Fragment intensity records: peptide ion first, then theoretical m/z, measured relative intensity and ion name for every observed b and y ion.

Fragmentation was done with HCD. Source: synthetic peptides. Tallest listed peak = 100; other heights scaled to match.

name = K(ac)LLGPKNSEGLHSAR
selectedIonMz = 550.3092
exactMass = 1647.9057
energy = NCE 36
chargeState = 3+
n,m/z,rel_int,assignment
1,1252.639,4,y12
2,1098.565,19,y10
3,1009.568,4,b9
4,970.470,79,y9
5,856.427,58,y8
6,769.395,32,y7
7,739.907,31,y14^2
8,683.365,100,y13^2
9,640.353,62,y6
10,626.823,86,y12^2
11,598.313,62,y11^2
12,583.331,12,y5
13,549.786,19,y10^2
14,485.739,12,y9^2
15,470.247,75,y4
16,397.281,22,b3
17,333.188,53,y3
18,320.680,16,y6^2
19,284.197,52,b2
20,246.156,4,y2
21,235.627,43,y4^2
22,175.119,22,y1

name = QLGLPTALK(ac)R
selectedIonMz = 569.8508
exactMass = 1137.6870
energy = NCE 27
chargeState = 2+
n,m/z,rel_int,assignment
1,1010.636,1,y9
2,897.552,28,y8
3,840.530,3,y7
4,727.446,100,y6
5,630.393,3,y5
6,529.346,4,y4
7,458.309,2,y3
8,412.255,11,b4
9,364.227,24,y6^2
10,345.224,2,y2
11,299.171,12,b3
12,242.150,12,b2
13,175.119,2,y1

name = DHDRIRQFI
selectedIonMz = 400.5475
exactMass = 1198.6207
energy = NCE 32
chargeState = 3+
n,m/z,rel_int,assignment
1,676.414,10,y5
2,563.330,15,y4
3,542.804,23,y8^2
4,534.770,12,b8^2
5,474.275,100,y7^2
6,461.236,25,b7^2
7,416.761,22,y6^2
8,397.207,52,b6^2
9,368.120,11,b3
10,279.170,7,y2
11,262.614,10,b4^2
12,253.093,70,b2
13,132.102,40,y1

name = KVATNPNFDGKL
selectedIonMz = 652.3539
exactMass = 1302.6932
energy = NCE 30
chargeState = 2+
n,m/z,rel_int,assignment
1,1175.605,29,y11
2,1076.537,97,y10
3,1044.511,32,b10
4,1005.500,32,y9
5,987.489,61,b9
6,904.452,26,y8
7,872.462,19,b8
8,790.409,100,y7
9,725.394,19,b7
10,693.357,10,y6
11,586.807,10,b11^2
12,579.314,19,y5
13,514.298,32,b5
14,432.245,23,y4
15,400.255,16,b4
16,317.218,61,y3
17,299.208,23,b3
18,260.197,26,y2
19,228.171,29,b2
20,132.102,6,y1

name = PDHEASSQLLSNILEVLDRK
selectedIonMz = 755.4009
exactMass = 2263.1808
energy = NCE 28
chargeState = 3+
n,m/z,rel_int,assignment
1,1299.763,8,y11
2,1279.591,15,b12
3,1186.679,31,y10
4,1099.647,23,y9
5,1078.516,23,b10
6,1026.558,23,y18^2
7,985.604,15,y8
8,981.494,15,b18^2
9,965.432,38,b9
10,958.028,38,y17^2
11,893.507,54,y16^2
12,872.520,100,y7
13,857.989,23,y15^2
14,852.348,31,b8
15,817.905,15,b15^2
16,814.473,8,y14^2
17,759.436,54,y6
18,753.383,8,b14^2
19,696.841,38,b13^2
20,650.385,15,y11^2
21,640.299,31,b12^2
22,637.258,8,b6
23,630.393,31,y5
24,593.843,23,y10^2
25,583.278,15,b11^2
26,550.226,15,b5
27,539.762,23,b10^2
28,531.325,23,y4
29,483.220,38,b9^2
30,479.188,23,b4
31,436.764,15,y7^2
32,426.678,23,b8^2
33,418.241,15,y3
34,350.146,15,b3
35,303.214,38,y2
36,147.113,15,y1

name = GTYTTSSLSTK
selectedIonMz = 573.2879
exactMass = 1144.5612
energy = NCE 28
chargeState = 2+
n,m/z,rel_int,assignment
1,987.499,37,y9
2,824.436,96,y8
3,723.388,100,y7
4,622.341,54,y6
5,535.309,19,y5
6,524.235,2,b5
7,494.253,11,y9^2
8,448.277,7,y4
9,423.187,11,b4
10,412.722,1,y8^2
11,362.198,2,y7^2
12,335.193,21,y3
13,322.140,6,b3
14,248.160,8,y2
15,159.076,20,b2
16,147.113,5,y1

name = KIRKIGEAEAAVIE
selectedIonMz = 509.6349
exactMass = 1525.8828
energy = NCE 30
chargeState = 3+
n,m/z,rel_int,assignment
1,1167.684,1,b11
2,1025.610,1,b9
3,690.422,16,b13^2
4,633.880,100,b12^2
5,584.346,65,b11^2
6,548.827,8,b10^2
7,513.309,2,b9^2
8,261.145,17,y2
9,148.060,32,y1

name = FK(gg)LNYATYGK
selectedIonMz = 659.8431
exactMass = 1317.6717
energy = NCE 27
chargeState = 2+
n,m/z,rel_int,assignment
1,1172.573,4,b9
2,1171.611,4,y9
3,1115.552,5,b8
4,952.489,7,b7
5,929.473,100,y8
6,851.441,5,b6
7,816.389,34,y7
8,780.404,4,b5
9,702.346,11,y6
10,617.341,3,b4
11,586.309,22,y9^2
12,539.282,12,y5
13,503.298,11,b3
14,468.245,14,y4
15,390.214,24,b2
16,367.198,15,y3
17,204.134,17,y2
18,147.113,4,y1

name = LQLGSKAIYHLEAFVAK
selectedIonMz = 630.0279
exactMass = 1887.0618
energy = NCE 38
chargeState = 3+
n,m/z,rel_int,assignment
1,1261.694,9,y11
2,1190.657,11,y10
3,1111.626,3,b10
4,1077.573,16,y9
5,974.567,8,b9
6,914.509,22,y8
7,871.485,9,b16^2
8,811.504,3,b8
9,777.451,25,y7
10,767.425,7,y14^2
11,712.898,11,b13^2
12,698.420,9,b7
13,695.398,9,y12^2
14,677.380,16,b12^2
15,664.366,22,y6
16,631.351,3,y11^2
17,595.832,2,y10^2
18,556.317,15,b10^2
19,539.290,8,y9^2
20,535.324,17,y5
21,464.287,11,y4
22,457.758,10,y8^2
23,389.229,2,y7^2
24,355.234,8,b3
25,317.218,21,y3
26,242.150,100,b2
27,218.150,55,y2
28,147.113,66,y1

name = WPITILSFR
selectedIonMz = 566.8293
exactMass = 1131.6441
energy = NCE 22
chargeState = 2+
n,m/z,rel_int,assignment
1,946.572,67,y8
2,849.519,67,y7
3,736.435,89,y6
4,635.388,22,y5
5,522.303,33,y4
6,473.790,100,y8^2
7,409.219,22,y3
8,397.223,22,b3
9,284.139,33,b2

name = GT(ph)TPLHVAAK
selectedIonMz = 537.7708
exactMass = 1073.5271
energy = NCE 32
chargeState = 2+
n,m/z,rel_int,assignment
1,836.499,4,y8
2,735.451,100,y7
3,638.398,10,y6
4,525.314,18,y5
5,418.753,8,y8^2
6,388.255,10,y4
7,368.229,25,y7^2
8,289.187,13,y3
9,218.150,12,y2
10,147.113,14,y1

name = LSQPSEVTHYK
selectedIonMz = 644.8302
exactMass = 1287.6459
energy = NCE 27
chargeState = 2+
n,m/z,rel_int,assignment
1,1175.569,2,y10
2,1088.537,1,y9
3,960.479,100,y8
4,863.426,5,y7
5,776.394,3,y6
6,647.351,4,y5
7,588.288,8,y10^2
8,548.283,5,y4
9,544.772,7,y9^2
10,480.743,18,y8^2
11,447.235,3,y3
12,329.182,5,b3
13,310.176,4,y2
14,201.123,4,b2
15,147.113,2,y1